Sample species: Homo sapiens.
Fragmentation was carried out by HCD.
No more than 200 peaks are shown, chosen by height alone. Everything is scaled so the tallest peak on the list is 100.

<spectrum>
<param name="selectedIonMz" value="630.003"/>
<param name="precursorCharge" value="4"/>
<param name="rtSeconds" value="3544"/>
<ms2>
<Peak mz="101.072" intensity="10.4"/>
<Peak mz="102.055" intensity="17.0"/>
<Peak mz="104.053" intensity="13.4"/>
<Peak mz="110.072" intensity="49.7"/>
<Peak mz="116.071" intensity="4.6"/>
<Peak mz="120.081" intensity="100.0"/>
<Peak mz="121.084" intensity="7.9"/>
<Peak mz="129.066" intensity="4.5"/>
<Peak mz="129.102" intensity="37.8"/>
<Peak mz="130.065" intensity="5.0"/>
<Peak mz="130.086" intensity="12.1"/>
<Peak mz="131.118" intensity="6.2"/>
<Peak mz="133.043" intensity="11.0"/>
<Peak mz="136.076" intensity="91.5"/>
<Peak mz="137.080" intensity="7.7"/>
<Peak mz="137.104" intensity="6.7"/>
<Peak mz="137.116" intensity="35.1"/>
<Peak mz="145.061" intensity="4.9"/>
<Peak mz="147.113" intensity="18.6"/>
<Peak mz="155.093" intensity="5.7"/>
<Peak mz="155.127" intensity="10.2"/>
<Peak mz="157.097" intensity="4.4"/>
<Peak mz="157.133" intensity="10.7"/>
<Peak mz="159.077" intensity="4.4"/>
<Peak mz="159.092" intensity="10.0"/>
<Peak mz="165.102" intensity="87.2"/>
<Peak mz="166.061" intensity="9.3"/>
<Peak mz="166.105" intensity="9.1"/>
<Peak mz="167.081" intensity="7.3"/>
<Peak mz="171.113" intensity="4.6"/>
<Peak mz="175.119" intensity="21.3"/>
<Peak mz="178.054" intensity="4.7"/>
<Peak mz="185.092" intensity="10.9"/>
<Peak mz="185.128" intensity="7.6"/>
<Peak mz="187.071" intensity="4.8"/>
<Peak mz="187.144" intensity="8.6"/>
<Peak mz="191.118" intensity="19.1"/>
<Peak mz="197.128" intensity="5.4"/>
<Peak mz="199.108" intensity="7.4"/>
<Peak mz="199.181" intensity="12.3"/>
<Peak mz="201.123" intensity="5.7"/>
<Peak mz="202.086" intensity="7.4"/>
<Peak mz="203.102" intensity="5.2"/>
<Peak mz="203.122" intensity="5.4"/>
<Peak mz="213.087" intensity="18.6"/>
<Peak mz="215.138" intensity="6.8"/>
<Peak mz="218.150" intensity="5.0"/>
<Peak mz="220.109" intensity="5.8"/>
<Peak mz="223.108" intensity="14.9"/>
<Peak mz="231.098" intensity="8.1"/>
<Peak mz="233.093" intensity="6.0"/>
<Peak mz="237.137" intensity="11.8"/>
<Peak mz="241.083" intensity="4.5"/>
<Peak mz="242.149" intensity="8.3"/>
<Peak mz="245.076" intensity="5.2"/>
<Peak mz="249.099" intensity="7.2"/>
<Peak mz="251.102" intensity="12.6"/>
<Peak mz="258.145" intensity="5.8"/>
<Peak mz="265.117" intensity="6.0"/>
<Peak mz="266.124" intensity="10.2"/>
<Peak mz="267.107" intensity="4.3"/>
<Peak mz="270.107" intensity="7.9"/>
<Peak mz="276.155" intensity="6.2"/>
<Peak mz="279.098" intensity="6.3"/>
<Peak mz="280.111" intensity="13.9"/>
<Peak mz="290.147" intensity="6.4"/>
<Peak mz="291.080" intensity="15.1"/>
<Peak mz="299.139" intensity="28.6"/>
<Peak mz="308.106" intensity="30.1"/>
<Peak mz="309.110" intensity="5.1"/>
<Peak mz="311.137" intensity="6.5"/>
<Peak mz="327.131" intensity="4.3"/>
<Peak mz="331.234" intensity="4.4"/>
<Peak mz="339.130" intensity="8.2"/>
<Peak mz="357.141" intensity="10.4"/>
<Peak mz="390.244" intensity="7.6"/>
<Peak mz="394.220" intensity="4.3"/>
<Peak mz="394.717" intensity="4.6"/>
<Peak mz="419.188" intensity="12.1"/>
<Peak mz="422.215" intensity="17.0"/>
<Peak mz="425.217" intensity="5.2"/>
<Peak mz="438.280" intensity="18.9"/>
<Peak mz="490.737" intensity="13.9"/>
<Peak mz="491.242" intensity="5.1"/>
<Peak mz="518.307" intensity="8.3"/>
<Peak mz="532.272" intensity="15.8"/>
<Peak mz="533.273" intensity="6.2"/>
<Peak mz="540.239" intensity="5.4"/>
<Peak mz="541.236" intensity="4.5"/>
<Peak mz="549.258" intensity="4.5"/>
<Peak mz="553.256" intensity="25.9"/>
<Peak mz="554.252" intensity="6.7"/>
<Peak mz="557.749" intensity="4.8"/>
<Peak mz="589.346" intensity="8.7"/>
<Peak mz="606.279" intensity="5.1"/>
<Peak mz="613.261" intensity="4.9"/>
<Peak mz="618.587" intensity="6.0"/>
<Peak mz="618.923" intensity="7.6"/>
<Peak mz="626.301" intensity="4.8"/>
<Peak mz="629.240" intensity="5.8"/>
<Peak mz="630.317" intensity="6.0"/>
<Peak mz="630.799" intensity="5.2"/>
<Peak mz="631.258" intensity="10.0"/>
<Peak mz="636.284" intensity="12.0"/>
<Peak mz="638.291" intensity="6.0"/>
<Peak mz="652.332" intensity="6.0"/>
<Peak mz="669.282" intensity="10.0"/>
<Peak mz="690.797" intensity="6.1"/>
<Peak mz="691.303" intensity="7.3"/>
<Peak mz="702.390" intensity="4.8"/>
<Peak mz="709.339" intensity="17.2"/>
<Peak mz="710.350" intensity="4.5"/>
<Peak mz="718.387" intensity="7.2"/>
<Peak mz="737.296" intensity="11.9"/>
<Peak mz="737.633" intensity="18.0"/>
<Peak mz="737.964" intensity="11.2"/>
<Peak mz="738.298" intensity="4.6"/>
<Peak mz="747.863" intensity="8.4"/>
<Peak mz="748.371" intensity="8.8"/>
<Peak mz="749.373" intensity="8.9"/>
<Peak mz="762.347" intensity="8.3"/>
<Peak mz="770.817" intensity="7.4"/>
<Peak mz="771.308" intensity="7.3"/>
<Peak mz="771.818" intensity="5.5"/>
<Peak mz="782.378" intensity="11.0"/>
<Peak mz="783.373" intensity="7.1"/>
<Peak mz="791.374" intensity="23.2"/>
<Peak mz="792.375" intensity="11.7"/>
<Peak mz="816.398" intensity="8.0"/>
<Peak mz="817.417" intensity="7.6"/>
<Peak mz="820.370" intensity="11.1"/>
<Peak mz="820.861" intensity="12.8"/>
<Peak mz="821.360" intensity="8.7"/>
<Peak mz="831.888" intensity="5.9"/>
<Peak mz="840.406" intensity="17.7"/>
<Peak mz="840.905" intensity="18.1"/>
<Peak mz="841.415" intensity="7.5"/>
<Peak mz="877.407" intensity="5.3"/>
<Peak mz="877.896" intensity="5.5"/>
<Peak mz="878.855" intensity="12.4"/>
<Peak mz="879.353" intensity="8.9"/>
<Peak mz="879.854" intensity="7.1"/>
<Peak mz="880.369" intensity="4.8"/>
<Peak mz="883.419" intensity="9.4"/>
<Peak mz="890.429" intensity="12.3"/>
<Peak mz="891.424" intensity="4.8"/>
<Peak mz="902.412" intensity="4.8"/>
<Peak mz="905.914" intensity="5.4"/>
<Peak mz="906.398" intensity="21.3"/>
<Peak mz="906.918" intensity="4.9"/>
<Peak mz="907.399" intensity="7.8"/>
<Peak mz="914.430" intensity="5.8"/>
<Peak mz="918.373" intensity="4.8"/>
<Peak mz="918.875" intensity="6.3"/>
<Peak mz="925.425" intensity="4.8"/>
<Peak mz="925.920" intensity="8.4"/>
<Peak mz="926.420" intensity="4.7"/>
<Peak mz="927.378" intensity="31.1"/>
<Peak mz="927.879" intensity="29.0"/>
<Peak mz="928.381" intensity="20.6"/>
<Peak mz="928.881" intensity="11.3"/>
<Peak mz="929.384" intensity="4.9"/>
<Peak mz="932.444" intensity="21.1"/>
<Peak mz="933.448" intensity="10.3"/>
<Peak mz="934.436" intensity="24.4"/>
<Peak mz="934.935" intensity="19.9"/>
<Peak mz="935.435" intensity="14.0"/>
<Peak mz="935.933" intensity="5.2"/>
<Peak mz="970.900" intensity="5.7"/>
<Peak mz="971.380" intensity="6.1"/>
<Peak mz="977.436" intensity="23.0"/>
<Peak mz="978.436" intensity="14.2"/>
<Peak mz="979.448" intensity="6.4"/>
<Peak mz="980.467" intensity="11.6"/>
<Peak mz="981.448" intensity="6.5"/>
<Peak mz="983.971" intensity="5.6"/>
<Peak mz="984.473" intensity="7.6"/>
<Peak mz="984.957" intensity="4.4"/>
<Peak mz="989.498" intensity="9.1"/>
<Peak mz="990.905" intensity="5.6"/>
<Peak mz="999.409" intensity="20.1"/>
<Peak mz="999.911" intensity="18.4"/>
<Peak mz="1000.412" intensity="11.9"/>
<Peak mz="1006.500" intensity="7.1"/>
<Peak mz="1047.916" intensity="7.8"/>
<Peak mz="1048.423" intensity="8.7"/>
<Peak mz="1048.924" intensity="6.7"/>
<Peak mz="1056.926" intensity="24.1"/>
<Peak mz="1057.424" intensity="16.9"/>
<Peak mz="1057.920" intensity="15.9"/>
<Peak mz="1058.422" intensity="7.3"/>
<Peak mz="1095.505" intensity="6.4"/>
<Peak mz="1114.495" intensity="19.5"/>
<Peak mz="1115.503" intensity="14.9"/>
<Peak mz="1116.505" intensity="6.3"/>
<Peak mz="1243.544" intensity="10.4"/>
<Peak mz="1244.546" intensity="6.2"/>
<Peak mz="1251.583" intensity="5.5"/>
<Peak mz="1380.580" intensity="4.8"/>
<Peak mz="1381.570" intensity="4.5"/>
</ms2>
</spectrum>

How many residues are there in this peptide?
21 residues.

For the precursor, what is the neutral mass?
The value is 2515.983 Da, the product of (m/z − 1.00728) and 4.

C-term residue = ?
D (aspartate).

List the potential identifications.
FC[+57.0215]PDGSPSEC[+57.0215]HEHADC[+57.0215]VLERD
Confidence: very strong, 99%
Alternatives: none

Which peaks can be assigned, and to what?
120.081 is imm(F), 110.072 is imm(H), 927.378 is y(15)^2, 308.106 is b(2), 927.879 is y(15)^2 isotope, 1056.926 is y(18)^2, 791.374 is y(6), 977.436 is y(8), 906.398 is y(7), 928.381 is y(15)^2 2nd isotope, 999.409 is y(17)^2, 1114.495 is y(9), 999.911 is y(17)^2 isotope, 737.633 is y(19)^3 isotope, 102.055 is imm(E), 1057.424 is y(18)^2 isotope, 1057.920 is y(18)^2 2nd isotope, 532.272 is y(4), 1115.503 is y(9) isotope, 978.436 is y(8) isotope, 280.111 is a(2), 878.855 is y(14)^2, 419.188 is y(3), 1000.412 is y(17)^2 2nd isotope, 737.296 is y(19)^3, 792.375 is y(6) isotope, 928.881 is y(15)^2 3rd isotope, 737.964 is y(19)^3 2nd isotope, 133.043 is imm(C(cam)), 357.141 is internal-PDGS, 1243.544 is y(10), 879.353 is y(14)^2 isotope, 1048.423 is y(18)-18^2 isotope, 270.107 is internal-PDG, 121.084 is imm(F) isotope, 907.399 is y(7) isotope, 1047.916 is y(18)-18^2, 618.923 is y(15)^3 isotope, 770.817 is y(12)^2, 1058.422 is y(18)^2 3rd isotope, 691.303 is y(11)^2 isotope, 879.854 is y(14)^2 2nd isotope, 1048.924 is y(18)-18^2 2nd isotope, 290.147 is y(2), 979.448 is y(8) 2nd isotope, 1116.505 is y(9) 2nd isotope, 918.875 is y(15)-17^2, 1244.546 is y(10) isotope, 533.273 is y(4) isotope, 690.797 is y(11)^2, 618.587 is y(15)^3, 970.900 is y(16)^2, 309.110 is b(2) isotope, 613.261 is y(10)-18^2, 918.373 is y(15)-18^2, 557.749 is y(9)^2, 738.298 is y(19)^3 3rd isotope

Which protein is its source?
Cartilage oligomeric matrix protein (COMP, P49747), residues 228 to 248.

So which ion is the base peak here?
m/z 120.081 is assigned as imm(F), that is, the immonium ion of phenylalanine.

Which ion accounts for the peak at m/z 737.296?
Identity of m/z 737.296: y(19)^3 - the last 19 residues (PDGSPSECHEHADCVLERD), charge 3+.